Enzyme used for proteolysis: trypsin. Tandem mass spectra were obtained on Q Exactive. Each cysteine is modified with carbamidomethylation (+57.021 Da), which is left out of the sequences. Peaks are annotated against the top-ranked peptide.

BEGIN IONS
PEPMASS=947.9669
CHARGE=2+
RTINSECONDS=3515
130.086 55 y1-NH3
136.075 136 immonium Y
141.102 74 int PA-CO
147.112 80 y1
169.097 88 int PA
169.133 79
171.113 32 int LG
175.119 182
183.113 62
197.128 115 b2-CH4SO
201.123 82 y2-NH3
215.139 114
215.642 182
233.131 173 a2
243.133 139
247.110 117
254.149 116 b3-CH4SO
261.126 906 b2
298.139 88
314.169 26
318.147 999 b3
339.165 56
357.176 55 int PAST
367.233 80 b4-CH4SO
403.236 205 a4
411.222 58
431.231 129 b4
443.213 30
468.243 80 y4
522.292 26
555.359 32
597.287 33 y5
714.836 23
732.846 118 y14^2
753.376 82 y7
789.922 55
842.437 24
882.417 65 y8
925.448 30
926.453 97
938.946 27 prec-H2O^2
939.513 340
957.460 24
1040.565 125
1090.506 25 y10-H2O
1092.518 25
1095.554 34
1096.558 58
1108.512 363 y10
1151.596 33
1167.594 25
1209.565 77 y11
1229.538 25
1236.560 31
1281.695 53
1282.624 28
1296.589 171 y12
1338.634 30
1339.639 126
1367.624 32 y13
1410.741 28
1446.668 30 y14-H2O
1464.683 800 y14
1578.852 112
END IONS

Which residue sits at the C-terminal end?
The residue is lysine (K).

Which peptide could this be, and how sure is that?
M(+15.99)LGLPASTPEEGVESYAK (confidence 0.90)